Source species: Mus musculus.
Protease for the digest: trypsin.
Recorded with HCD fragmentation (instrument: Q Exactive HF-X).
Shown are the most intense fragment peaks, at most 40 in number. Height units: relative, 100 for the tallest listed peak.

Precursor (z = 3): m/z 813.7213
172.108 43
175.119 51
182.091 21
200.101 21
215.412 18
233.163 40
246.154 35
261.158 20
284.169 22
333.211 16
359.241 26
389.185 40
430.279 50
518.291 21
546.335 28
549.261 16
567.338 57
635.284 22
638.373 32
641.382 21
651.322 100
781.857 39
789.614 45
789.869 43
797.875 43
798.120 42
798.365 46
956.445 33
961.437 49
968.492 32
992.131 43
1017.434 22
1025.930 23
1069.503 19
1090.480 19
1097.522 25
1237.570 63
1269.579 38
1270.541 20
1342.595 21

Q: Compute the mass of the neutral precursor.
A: The expression (m/z − 1.00728) × 3 evaluates to 2438.142 Da.

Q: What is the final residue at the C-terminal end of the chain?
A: R, arginine.

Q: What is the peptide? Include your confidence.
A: LFKEHDGELTGDEENSAHALAR
ID confidence: confident

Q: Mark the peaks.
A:
* 175.119 = y1+
* 233.163 = a2+
* 246.154 = y2+
* 261.158 = b2+
* 284.169 = y5++
* 359.241 = y3+
* 430.279 = y4+
* 518.291 = b4+
* 549.261 = y10++
* 567.338 = y5+
* 635.284 = y12++
* 638.373 = y6+
* 797.875 = y15-H2O++
* 798.365 = y15-NH3++
* 956.445 = b8+
* 961.437 = y18++
* 968.492 = y9+
* 1017.434 = y19-NH3++
* 1097.522 = y10+
* 1269.579 = y12+

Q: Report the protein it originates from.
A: Bromodomain adjacent to zinc finger domain protein 2B (Baz2b, A2AUY4), residues 1763 to 1784.

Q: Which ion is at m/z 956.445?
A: mz=956.445; ion=b8+; description=the first 8 residues (LFKEHDGE), charge 1+

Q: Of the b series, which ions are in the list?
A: b2, b4 and b8.